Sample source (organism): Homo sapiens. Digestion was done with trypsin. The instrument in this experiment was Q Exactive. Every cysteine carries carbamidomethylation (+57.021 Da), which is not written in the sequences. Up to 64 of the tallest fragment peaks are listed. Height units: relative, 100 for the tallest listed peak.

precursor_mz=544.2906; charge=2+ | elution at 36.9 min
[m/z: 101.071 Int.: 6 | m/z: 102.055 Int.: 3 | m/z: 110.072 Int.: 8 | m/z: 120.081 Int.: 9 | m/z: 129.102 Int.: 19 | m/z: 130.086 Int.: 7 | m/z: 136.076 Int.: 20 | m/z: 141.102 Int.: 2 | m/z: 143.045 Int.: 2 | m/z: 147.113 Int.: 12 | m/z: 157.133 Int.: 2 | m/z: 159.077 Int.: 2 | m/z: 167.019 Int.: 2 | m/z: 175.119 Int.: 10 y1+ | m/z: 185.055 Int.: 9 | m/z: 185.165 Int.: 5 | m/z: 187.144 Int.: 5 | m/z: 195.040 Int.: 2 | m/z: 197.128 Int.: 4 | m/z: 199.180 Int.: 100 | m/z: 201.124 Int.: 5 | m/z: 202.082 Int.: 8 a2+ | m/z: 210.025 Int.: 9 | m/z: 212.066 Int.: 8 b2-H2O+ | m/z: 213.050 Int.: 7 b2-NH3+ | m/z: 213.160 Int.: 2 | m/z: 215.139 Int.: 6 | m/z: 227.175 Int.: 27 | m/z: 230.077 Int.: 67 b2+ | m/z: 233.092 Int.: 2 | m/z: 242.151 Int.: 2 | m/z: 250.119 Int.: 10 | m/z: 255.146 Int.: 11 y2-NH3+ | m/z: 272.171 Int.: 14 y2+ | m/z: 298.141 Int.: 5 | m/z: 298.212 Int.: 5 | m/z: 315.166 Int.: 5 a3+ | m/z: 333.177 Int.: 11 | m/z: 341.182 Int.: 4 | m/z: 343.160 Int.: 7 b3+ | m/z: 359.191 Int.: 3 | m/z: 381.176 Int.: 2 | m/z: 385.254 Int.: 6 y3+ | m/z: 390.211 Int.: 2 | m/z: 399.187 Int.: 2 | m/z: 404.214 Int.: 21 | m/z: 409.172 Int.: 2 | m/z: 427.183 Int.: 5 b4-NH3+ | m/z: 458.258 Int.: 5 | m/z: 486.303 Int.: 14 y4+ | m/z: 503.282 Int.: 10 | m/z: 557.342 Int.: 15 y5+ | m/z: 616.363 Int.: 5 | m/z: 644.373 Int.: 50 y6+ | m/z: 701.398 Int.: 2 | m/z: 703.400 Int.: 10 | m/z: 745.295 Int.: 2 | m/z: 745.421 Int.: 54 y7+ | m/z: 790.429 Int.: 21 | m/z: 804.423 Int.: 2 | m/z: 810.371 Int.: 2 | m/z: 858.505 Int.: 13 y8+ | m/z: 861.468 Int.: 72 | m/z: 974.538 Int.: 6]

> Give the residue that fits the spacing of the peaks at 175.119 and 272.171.
Peak-to-peak difference 97.052; matches proline (P), residue mass 97.053.

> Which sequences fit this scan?
DNLTSATLPR
Confidence: very strong, 99%
Close rivals: none
Probably mixed in: LIASSLVAGEK [z=2] - y1+ 147.11, b2+ 227.18, b3+ 298.21, y3+ 333.18, y4+ 404.21, y5+ 503.28, y6+ 616.36, y7+ 703.40, y8+ 790.43, y9+ 861.47